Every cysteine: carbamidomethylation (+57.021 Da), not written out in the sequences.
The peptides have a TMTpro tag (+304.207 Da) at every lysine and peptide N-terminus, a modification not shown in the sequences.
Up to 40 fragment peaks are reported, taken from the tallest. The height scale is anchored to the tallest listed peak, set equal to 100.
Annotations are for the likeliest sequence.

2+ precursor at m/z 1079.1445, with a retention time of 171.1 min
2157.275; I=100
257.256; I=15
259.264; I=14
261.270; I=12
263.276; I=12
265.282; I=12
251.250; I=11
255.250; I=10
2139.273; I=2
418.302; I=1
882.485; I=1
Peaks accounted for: 418.302 is b1 +L; 882.485 is b5; 2157.275 is prec
Sequence: LTTDFNVIVQALSK
P(correct): 60%
Close rivals: none
Neutral mass: 2156.274 Da

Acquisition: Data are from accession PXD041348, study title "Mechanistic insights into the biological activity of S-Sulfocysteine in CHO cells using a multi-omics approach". Sample organism: Cricetulus griseus. Experimental condition: run type: fraction series; strain: CHO-K1 GS; material: cells; extract: tryptic peptides, high pH reversed-phase fraction; fraction: fraction 4. The enzyme used for digestion was trypsin. Instrument for these spectra: timsTOF Pro.